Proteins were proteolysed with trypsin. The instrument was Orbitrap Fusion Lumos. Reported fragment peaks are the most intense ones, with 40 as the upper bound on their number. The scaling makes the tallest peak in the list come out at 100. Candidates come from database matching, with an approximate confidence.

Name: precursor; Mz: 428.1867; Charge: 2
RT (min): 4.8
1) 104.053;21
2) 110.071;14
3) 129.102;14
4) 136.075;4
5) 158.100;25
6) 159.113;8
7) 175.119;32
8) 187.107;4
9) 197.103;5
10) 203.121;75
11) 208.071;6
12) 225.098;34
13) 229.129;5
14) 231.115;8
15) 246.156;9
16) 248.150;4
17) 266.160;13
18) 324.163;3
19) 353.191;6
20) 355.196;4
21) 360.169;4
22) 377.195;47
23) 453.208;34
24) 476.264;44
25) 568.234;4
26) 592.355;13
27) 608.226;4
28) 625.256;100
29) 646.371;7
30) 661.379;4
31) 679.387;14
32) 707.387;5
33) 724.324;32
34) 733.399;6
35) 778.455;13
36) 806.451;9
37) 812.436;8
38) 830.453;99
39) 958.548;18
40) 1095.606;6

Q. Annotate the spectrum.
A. 104.053 (imm(M)) | 136.075 (imm(Y)) | 175.119 (y1) | 203.121 (a2) | 231.115 (b2) | 453.208 (y3) | 568.234 (y4) | 608.226 (y5-NH3) | 625.256 (y5) | 724.324 (y6)

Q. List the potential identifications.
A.
#1 MVGDYDR	0.99

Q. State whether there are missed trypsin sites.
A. Missed cleavages: none.

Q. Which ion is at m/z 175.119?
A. Peak at m/z 175.119, assigned y1: the last residue (R), charge 1+.

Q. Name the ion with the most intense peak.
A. m/z 625.256 is identified as y5, representing the last 5 residues (GDYDR), charge 1+.

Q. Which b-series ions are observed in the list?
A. b2.